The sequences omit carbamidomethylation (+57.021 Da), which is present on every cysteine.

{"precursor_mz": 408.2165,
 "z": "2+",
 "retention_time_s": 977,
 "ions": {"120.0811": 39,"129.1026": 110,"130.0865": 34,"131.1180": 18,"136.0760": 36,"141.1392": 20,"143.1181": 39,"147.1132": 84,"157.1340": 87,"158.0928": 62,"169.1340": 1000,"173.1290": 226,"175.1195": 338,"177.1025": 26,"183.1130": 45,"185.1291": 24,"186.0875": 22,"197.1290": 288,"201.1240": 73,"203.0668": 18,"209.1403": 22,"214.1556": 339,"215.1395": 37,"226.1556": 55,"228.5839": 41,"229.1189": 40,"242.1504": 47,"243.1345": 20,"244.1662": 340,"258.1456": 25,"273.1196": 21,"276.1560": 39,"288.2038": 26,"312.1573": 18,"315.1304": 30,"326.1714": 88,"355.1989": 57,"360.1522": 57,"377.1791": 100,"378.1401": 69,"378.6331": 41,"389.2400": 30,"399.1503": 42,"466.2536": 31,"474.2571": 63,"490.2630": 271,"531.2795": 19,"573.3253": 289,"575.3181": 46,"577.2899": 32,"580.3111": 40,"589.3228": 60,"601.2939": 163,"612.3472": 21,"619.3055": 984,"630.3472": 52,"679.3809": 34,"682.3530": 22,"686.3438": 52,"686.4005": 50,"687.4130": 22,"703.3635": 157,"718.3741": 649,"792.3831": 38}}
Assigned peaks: 169.1340 a2, 619.3055 y5, 718.3741 y6, 175.1195 y1, 197.1290 b2, 490.2630 y4, 173.1290 int(LS-CO), 601.2939 y5-H2O, 377.1791 y3, 326.1714 b3, 201.1240 int(LS), 158.0928 y1-NH3, 360.1522 y3-NH3, 183.1130 int(LS-H2O), 229.1189 int(VE), 215.1395 int(EL-CO), 273.1196 y2-NH3, 243.1345 int(EL), 203.0668 int(SD)
Best candidate: PVELSDR
Confidence in the match: probable
Runners-up: PVEISDR (unlikely)
I/L variants: identical fragment masses.
Calculated monoisotopic mass: 814.4185 Da
Mass error: -0.0 ppm
Observed mass: 814.418 Da
Order not fixed by the main ion series: S5-D6

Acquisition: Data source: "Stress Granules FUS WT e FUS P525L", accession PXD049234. This one is from Homo sapiens. The study characterises the protein content of stress granules in a neural human cell model carrying wild-type FUS or the ALS-linked FUS P525L mutant. Stress granules induced by arsenite were immunoprecipitated through GFP-tagged G3BP1, with beads-only controls, in triplicate. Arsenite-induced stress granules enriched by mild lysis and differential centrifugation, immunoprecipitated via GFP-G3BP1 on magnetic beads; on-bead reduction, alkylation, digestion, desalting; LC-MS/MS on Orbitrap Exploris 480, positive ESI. Recorded for this sample: material: stress granule immunoprecipitate; genotype: FUS wild type; treatment: anti-GFP pull-down (GFP-G3BP1); stress: sodium arsenite 0.5 mM. Enzyme: trypsin. Fragmentation by HCD; spectra measured on Orbitrap Exploris 480.